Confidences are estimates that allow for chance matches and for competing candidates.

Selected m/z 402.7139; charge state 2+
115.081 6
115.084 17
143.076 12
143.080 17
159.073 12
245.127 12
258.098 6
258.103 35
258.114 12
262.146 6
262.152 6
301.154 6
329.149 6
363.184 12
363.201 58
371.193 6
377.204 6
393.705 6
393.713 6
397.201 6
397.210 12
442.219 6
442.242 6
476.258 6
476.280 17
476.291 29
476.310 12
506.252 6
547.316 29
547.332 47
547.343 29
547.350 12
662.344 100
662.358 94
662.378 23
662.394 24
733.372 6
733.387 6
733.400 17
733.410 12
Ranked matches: {"AADALTSR": 0.99}
Modified residues: none; Chemical formula: C32H57N11O13; Calculated monoisotopic mass: 803.4137 Da; Mass error: -0.6 ppm; Intensity explained: 35%; Cleavages seen: 6 of 7; Neutral mass: 803.413 Da
Fragment ions: b2 (143.08), y2-NH3 (245.13), y2 (262.15), b4 (329.15), y3 (363.20), internal ADAL (371.19), precursor-H2O(2+) (393.71), y4 (476.28), y5 (547.32), y6 (662.34), y7 (733.39)

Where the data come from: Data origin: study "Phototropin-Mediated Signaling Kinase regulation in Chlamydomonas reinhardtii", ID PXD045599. Sample organism: Chlamydomonas reinhardtii. Phosphoproteomics of Chlamydomonas reinhardtii wild type and phototropin mutant cells to find kinases in the phototropin signaling pathway. Cells were dark acclimated and then exposed to blue light. Proteins were proteolysed with trypsin. Analysis was carried out on TripleTOF 5600.